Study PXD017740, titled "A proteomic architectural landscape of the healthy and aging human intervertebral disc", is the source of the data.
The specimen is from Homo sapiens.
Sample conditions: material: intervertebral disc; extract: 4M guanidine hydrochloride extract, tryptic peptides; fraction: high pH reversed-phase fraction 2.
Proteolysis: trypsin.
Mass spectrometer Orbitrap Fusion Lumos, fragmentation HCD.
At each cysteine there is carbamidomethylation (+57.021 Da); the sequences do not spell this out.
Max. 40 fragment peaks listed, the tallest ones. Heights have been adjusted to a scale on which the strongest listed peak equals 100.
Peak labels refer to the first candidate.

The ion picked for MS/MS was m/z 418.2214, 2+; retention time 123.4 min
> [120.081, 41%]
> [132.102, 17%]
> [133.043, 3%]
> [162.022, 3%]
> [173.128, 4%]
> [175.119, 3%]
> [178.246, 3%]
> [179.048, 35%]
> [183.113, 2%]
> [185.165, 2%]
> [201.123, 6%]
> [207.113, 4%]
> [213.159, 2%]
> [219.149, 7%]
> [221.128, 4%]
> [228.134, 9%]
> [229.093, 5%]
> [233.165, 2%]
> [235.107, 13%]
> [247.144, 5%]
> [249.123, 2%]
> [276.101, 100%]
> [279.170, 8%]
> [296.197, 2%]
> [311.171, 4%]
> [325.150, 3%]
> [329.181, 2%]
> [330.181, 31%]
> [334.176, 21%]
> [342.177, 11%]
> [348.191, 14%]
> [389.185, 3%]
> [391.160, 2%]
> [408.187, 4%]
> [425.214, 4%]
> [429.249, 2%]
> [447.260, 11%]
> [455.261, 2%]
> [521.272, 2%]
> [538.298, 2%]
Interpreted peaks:
y1+: 179.048
y2+: 276.101
y3+: 389.185
b2+: 201.123
b3+: 348.191
b4+: 447.260
b2-H2O+: 183.113
b3-H2O+: 330.181
b4-H2O+: 429.249
a2+: 173.128
internal-VI-CO: 185.165
internal-SF-CO: 207.113
internal-VI: 213.159
internal-FV-CO: 219.149
internal-SF: 235.107
internal-FV: 247.144
internal-SFV: 334.176
immonium F: 120.081
immonium C(cam): 133.043
Assignment: ISFVIPC
Confidence: very strong, 98%
Molecular formula: C39H62N8O10S
Theoretical neutral mass: 834.4310 Da
Precursor mass error: -3.2 ppm
Matched intensity: 76%
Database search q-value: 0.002
Source protein: Scrapie-responsive protein 1 (SCRG1, O75711)
Protein positions: 89-95
Protein's organism: Homo sapiens
Residues the ladder does not order: I1-S2